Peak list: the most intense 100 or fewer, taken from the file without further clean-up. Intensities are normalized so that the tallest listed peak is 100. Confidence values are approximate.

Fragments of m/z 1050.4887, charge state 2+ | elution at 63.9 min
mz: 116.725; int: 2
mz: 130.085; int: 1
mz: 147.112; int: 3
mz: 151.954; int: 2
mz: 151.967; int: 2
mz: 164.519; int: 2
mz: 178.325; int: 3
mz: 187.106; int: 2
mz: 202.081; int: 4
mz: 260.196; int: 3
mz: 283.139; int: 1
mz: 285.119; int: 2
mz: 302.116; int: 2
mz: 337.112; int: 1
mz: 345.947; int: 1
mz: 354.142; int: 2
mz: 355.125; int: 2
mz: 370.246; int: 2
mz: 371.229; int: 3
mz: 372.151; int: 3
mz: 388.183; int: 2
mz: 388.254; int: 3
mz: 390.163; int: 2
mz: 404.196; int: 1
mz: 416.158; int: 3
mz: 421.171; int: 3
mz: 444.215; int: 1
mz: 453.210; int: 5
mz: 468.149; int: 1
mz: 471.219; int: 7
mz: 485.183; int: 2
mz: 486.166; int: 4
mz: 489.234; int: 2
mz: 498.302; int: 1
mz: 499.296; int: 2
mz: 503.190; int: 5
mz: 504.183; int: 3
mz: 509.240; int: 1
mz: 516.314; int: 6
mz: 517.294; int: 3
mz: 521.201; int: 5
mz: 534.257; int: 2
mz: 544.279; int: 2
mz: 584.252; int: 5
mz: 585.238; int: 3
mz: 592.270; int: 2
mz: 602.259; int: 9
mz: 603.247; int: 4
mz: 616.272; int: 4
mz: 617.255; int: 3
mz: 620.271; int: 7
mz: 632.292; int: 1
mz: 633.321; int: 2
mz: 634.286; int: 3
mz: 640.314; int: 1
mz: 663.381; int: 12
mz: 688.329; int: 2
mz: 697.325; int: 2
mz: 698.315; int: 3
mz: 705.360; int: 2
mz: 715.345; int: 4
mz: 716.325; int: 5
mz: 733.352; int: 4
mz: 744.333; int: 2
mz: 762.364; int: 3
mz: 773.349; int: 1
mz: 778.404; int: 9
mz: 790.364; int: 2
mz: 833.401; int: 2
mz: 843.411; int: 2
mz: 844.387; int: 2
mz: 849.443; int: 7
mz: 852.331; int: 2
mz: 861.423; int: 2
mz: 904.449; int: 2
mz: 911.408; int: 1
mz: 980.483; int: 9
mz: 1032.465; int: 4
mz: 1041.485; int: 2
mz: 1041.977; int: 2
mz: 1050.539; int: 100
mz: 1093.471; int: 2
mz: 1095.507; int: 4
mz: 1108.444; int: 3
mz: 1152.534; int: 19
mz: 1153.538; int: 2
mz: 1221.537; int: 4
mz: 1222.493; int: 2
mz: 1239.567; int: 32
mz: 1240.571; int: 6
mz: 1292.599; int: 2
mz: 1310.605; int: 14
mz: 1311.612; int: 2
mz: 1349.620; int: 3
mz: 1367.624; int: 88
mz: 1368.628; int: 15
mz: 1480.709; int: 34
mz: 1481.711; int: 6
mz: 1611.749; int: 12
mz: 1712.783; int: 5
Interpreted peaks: 130.085 is y_1-NH3; 147.112 is y_1; 187.106 is b_2; 202.081 is int SN; 260.196 is y_2; 283.139 is b_3-H2O; 370.246 is y_3-H2O; 371.229 is y_3-NH3; 388.183 is b_4; 388.254 is y_3; 390.163 is int SNST; 471.219 is b_5-H2O; 489.234 is b_5; 498.302 is y_4-H2O; 516.314 is y_4; 592.270 is a_6; 602.259 is b_6-H2O; 603.247 is b_6-NH3; 620.271 is b_6; 663.381 is y_5; 705.360 is a_7; 715.345 is b_7-H2O; 716.325 is b_7-NH3; 733.352 is b_7; 773.349 is b_8-NH3; 778.404 is y_6; 790.364 is b_8; 843.411 is b_9-H2O; 844.387 is b_9-NH3; 849.443 is y_7; 861.423 is b_9; 980.483 is y_8; 1041.485 is prec-H2O++; 1095.507 is y_9; 1152.534 is y_10; 1153.538 is y_10 isotope; 1221.537 is y_11-H2O; 1239.567 is y_11; 1240.571 is y_11 isotope; 1292.599 is y_12-H2O; 1310.605 is y_12; 1311.612 is y_12 isotope; 1349.620 is y_13-H2O; 1367.624 is y_13; 1368.628 is y_13 isotope; 1480.709 is y_14; 1481.711 is y_14 isotope; 1611.749 is y_15; 1712.783 is y_16
Best match: VSNSTMIGASGDMADFQQIK
Estimated probability: 99%
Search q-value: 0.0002; Observed mass: 2098.963 Da; Order not shown by the fragments: V1-S2, N3-S4

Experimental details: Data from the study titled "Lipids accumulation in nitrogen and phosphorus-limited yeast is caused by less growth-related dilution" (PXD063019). The study covers Yarrowia lipolytica and Rhodotorula toruloides. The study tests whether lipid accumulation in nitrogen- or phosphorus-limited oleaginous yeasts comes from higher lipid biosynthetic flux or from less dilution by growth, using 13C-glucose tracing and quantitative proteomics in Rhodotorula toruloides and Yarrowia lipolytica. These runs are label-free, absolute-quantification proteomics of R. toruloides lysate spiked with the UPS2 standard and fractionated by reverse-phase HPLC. Experimental condition: strain: IFO0880; material: cells; method: label-free data-dependent acquisition, Orbitrap Fusion Lumos. Digested with trypsin. Peptides were fragmented with HCD.